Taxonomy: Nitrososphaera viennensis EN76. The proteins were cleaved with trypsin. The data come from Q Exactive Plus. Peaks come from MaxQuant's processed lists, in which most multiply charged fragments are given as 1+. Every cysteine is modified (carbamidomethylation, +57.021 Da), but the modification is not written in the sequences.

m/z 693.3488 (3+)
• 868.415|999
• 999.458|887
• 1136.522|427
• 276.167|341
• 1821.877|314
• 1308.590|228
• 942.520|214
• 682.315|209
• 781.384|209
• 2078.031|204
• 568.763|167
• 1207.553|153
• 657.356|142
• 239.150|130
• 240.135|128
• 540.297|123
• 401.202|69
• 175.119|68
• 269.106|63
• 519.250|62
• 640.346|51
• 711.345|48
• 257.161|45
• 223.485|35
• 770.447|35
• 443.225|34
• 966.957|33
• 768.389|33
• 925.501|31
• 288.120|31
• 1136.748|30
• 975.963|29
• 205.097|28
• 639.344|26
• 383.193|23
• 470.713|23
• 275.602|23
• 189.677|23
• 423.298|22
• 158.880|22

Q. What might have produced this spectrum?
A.
1) KQADTLITAHMSVYNETR [very strong, 99%]

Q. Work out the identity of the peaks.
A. 175.119 is y1; 239.150 is b2-H2O; 240.135 is b2-NH3; 257.161 is b2; 269.106 is int HM; 276.167 is y2; 288.120 is int ADT; 401.202 is int ADTL; 443.225 is b4; 519.250 is y4; 540.297 is b10^2+; 568.763 is y9^2+; 639.344 is b6-H2O; 657.356 is b6; 682.315 is y5; 711.345 is y12^2+; 770.447 is b7; 781.384 is y6; 868.415 is y7; 925.501 is b9-NH3; 942.520 is b9; 966.957 is y17-NH3^2+; 999.458 is y8; 1136.522 is y9; 1207.553 is y10; 1308.590 is y11; 1821.877 is y16; 2078.031 is parent

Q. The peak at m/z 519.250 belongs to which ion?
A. You are looking at y4 at m/z 519.250, which corresponds to the last 4 residues (NETR), charge 1+.